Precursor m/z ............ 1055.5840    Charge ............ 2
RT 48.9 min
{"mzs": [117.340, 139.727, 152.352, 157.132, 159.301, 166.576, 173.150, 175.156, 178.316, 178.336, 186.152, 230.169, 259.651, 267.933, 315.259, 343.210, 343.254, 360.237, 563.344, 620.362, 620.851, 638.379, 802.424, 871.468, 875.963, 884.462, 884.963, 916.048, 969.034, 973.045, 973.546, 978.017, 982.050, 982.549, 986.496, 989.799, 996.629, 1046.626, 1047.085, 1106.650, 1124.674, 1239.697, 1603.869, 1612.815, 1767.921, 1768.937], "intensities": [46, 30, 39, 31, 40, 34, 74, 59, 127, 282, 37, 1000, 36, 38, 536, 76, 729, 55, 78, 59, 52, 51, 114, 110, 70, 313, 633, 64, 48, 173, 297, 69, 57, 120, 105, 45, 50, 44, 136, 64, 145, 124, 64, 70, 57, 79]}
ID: [+229.1629]-LPQTSDDEK[+229.1629]K[+229.1629]DF, probability 90%
PTMs: a TMT 6/10/11-plex tag on the N-terminus, a TMT 6/10/11-plex tag on K9 and a TMT 6/10/11-plex tag on K10; Elemental formula: C85[13C]12H155N18[15N]3O30; Calculated mass: 2109.1562 Da; Mass error: -1.3 ppm; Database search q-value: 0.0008; Protein match: SRA stem-loop-interacting RNA-binding protein, mitochondrial (SLIRP, Q9GZT3); Location: 98-109; Protein's organism: Homo sapiens; Observed mass: 2109.153 Da; Residues whose order the peaks leave open: P2-D6, E8-K9, K10-D11
Explained peaks: [(230.169, "whole tag"), (315.259, "a1"), (343.254, "b1"), (620.362, "y6(2+)"), (638.379, "y3"), (871.468, "b6"), (875.963, "y11-17(2+)"), (884.462, "y11(2+)"), (884.963, "y11(2+)+i"), (973.045, "b11(2+)"), (973.546, "b11(2+)+i"), (986.496, "b7"), (1047.085, "precursor-17(2+)"), (1106.650, "y5-18"), (1124.674, "y5"), (1239.697, "y6"), (1767.921, "y11"), (1768.937, "y11+i")]

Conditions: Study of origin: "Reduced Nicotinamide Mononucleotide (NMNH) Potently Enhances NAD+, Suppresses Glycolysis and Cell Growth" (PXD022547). The sample under study is from Homo sapiens. The sample: material: cultured cells. The digest was prepared with trypsin. Fragment spectra were generated by HCD and measured on Orbitrap Fusion Lumos.